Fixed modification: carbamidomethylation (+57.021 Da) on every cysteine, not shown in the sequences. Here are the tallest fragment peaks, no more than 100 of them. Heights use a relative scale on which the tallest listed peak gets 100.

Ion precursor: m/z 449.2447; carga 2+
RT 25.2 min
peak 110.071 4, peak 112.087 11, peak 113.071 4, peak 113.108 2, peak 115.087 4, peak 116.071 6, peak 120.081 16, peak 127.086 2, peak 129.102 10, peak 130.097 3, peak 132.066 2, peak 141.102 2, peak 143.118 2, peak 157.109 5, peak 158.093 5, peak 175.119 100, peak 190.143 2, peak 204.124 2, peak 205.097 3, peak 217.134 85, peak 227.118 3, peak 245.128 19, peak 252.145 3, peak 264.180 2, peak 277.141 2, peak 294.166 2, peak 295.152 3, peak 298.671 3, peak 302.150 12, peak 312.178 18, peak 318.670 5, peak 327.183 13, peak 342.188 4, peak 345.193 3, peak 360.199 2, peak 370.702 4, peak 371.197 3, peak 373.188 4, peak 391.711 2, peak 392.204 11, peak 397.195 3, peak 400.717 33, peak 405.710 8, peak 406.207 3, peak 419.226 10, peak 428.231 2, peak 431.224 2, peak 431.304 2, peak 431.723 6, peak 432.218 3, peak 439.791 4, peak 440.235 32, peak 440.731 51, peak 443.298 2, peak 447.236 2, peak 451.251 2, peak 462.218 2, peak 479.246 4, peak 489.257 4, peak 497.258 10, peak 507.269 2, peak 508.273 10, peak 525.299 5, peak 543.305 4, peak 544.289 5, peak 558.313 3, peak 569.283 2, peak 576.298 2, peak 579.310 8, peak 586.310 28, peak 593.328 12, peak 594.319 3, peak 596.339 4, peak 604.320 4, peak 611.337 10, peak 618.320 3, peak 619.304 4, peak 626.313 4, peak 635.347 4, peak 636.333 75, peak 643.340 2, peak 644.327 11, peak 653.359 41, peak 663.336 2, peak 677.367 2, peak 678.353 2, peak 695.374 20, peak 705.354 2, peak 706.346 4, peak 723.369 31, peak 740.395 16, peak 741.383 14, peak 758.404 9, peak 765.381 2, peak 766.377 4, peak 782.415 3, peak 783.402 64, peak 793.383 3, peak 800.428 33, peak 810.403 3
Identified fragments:
mz,ion
175.12,y1
312.18,y2
525.30,y4
596.34,y5
298.67,y5^2
653.36,y6
327.18,y6^2
800.43,y7
400.72,y7^2
245.13,b2
302.15,b3
373.19,b4
586.31,b6
723.37,b7
157.11,y1-H2O
158.09,y1-NH3
294.17,y2-H2O
295.15,y2-NH3
451.25,y3-NH3
508.27,y4-NH3
579.31,y5-NH3
636.33,y6-NH3
318.67,y6-NH3^2
783.40,y7-NH3
392.20,y7-NH3^2
227.12,b2-H2O
569.28,b6-NH3
705.35,b7-H2O
706.35,b7-NH3
217.13,a2
345.19,a4
558.31,a6
695.37,a7
440.24,p-H2O^2
440.73,p-NH3^2
205.10,FG internal
342.19,GAGR internal
110.07,immonium H
112.09,immonium R-NH3
120.08,immonium F
Best candidate: PFGAGRHR 99%
Elemental formula: C39H60N16O9; Calculated mass: 896.4729 Da; Error: +2.1 ppm; Explained intensity: 75%; Bond coverage: 6 of 7; From protein: Lanosterol 14-alpha demethylase (CYP51A1, Q16850); Measured neutral mass: 896.475 Da; Order not fixed by the main ion series: G5-R6

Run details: The biological source of the sample is Homo sapiens. Experimental condition: strain: BT245; material: cells; genotype: H3K27M knockout (mutant H3F3A allele disrupted); health: diffuse midline glioma, H3K27-altered; treatment: untreated; medium: tumour stem medium; extract: HLA class I immunoprecipitation (W6/32). Was there a digestion step? No, the peptides were measured without protease treatment. MS instrument: Orbitrap Exploris 480 | fragmentation: HCD.